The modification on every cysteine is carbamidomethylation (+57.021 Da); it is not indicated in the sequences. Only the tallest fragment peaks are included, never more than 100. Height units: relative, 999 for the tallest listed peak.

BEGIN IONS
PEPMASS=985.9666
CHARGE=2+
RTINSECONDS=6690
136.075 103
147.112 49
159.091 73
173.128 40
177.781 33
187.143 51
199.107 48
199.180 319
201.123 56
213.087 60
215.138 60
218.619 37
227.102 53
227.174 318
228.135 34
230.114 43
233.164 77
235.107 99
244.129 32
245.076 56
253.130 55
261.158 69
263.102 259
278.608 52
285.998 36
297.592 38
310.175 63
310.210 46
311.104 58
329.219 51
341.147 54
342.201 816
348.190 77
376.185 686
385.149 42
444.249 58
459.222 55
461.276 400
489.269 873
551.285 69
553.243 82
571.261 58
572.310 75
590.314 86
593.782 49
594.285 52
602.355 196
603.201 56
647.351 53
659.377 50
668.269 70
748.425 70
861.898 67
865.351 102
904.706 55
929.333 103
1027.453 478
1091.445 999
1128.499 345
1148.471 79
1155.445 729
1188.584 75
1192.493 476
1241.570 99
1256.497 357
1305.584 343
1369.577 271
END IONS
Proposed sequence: LIDFIITPENM(+15.99)DCM(+15.99)VK (99%)
Modifications: oxidation on M11 and oxidation on M14; Molecular formula: C85H139N19O28S3; Theoretical neutral mass: 1969.9199 Da; Intensity explained: 72%; Bond coverage: 9 of 15
Ions assigned:
147.112	y1
553.243	y4
668.269	y5
1155.445	y9
1256.497	y10
1369.577	y11
227.174	b2
342.201	b3
489.269	b4
602.355	b5
329.219	y3-CH4SO
376.185	y3-NH3
865.351	y7-CH4SO
1091.445	y9-CH4SO
1192.493	y10-CH4SO
1305.584	y11-CH4SO
199.180	a2
461.276	a4
187.143	internal-IT-CO
199.107	internal-TP
215.138	internal-IT
227.102	internal-PE
233.164	internal-FI-CO
235.107	internal-DF-CO
261.158	internal-FI
263.102	internal-DF
341.147	internal-PEN

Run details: Origin (species): Mytilus edulis. Digestion: trypsin. Instrument for these spectra: Q Exactive.